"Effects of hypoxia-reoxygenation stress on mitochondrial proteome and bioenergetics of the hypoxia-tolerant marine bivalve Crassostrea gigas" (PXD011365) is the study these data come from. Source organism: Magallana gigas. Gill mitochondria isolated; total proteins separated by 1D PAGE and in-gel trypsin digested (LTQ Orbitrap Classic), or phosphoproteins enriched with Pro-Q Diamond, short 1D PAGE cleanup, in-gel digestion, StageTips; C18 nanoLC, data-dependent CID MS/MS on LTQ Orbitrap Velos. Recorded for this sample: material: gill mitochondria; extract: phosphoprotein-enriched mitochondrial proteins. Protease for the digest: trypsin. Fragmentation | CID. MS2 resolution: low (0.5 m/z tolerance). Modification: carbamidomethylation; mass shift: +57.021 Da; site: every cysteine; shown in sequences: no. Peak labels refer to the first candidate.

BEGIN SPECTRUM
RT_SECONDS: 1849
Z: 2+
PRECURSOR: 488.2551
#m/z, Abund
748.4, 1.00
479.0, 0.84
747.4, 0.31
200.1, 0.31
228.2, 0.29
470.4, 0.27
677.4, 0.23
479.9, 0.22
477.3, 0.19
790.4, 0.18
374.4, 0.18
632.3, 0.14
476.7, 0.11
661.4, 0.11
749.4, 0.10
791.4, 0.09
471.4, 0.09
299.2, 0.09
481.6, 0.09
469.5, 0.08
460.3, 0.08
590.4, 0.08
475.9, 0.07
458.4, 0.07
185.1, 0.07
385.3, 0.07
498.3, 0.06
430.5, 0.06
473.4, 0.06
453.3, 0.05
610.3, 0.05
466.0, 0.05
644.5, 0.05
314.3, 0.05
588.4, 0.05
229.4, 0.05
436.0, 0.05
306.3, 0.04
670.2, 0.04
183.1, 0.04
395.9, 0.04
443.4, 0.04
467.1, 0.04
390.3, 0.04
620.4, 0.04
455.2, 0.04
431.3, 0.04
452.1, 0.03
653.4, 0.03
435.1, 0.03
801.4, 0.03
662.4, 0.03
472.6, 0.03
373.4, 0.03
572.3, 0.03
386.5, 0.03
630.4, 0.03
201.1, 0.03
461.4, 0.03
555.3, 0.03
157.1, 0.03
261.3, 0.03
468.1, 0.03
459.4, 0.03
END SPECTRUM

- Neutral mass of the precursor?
  The expression (m/z − 1.00728) × 2 evaluates to 974.496 Da.

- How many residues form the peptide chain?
  9 residues in total.

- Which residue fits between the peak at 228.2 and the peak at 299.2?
  The gap is 71.0, which matches alanine (A), residue mass 71.0.

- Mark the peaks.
  748.4 y(7)
479.0 parent-H2O++
200.1 a(2)
228.2 b(2)
677.4 y(6)
749.4 y(7) 13C
299.2 b(3)
306.3 y(2)
620.4 y(5)
653.4 b(7)-NH3
801.4 b(8)
157.1 y(1)-H2O

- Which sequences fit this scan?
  {"NIAGSQVMR": "very strong, 99%"}

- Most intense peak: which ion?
  m/z 748.4: y(7), the last 7 residues (AGSQVMR), charge 1+.

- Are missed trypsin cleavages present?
  Count: 0.

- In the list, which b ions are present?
  b2, b3 and b8.